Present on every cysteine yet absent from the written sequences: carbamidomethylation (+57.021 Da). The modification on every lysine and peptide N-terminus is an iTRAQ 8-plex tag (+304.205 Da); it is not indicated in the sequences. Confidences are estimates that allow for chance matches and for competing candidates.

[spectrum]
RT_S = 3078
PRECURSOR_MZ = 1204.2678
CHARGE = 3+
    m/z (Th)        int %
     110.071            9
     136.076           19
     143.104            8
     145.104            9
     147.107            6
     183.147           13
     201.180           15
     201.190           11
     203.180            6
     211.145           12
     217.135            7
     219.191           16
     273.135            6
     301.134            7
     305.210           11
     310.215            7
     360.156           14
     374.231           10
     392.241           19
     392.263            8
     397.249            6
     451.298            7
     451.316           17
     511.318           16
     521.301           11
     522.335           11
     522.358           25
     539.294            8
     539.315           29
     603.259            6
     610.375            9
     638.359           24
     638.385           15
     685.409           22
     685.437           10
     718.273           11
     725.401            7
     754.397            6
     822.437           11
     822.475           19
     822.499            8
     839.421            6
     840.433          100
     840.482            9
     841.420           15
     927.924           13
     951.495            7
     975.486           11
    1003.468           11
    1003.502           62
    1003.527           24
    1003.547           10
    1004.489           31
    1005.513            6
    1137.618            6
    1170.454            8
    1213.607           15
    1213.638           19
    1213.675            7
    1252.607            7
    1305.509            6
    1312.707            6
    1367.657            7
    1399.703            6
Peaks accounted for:
451.316,y1
522.358,y2
685.409,y3
822.475,y4
1137.618,y6
1252.607,y7
1367.657,y8
927.924,y12 2+
392.241,b1
539.315,b2
638.385,b3
725.401,b4
840.433,b5
1003.502,b6
1213.638,b8
1312.707,b9
521.301,b2-H2O
822.437,b5-H2O
511.318,a2
610.375,a3
183.147,int. PI-CO
211.145,int. PI
360.156,int. DPF
110.071,Imm-H
136.076,Imm-Y
305.210,cleaved tag
Peptide call: SFVSDYPIVSIEDPFDQDDWEHYAK
ID confidence: confident
PTMs: only the fixed ones
Elemental formula: C152[13C]14H236N36[15N]2O52
Calculated monoisotopic mass: 3609.7401 Da
Error: +11.5 ppm
Cleavages seen: 16 of 24

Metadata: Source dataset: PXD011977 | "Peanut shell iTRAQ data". The sample derives from Arachis hypogaea. Conditions of this sample: run type: fraction series; material: shell; extract: high-pH reversed-phase peptide fraction; itraq channels: mixed treatment conditions. The digestion used trypsin. Instrument used: TripleTOF 5600.